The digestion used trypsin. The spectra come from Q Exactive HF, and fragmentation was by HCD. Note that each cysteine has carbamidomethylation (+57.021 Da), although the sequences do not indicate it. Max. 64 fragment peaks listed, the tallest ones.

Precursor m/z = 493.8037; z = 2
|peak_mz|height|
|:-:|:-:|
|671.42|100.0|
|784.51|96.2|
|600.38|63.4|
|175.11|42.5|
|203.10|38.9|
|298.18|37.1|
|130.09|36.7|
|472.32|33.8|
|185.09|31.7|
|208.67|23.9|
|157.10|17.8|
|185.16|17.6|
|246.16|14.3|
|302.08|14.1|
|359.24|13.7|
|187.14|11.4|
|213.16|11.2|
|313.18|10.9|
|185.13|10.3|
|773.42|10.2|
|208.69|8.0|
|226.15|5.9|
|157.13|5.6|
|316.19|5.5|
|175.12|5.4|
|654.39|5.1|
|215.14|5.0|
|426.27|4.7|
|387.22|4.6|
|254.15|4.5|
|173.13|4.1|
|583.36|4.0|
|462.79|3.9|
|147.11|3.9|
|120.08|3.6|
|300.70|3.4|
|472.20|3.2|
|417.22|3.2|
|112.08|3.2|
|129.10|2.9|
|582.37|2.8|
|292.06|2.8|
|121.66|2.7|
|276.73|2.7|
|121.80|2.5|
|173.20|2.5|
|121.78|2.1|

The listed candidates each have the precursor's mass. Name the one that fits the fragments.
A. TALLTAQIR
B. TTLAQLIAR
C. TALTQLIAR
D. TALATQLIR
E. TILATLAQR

B, namely TTLAQLIAR. b and y ions matched to peaks: 1 for A, 11 for B, 7 for C, 1 for D and 2 for E.

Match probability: 99%
Fragment assignments: 175.12 y1 | 246.16 y2 | 359.24 y3 | 472.32 y4 | 600.38 y5 | 300.70 y5++ | 671.42 y6 | 784.51 y7 | 203.10 b2 | 316.19 b3 | 387.22 b4 | 583.36 y5-NH3 | 654.39 y6-NH3 | 185.09 b2-H2O | 298.18 b3-H2O | 175.11 a2 | 157.13 int. LA-CO | 185.13 int. LA | 187.14 int. TL-CO | 215.14 int. TL | 313.18 int. LAQ | 426.27 int. LAQL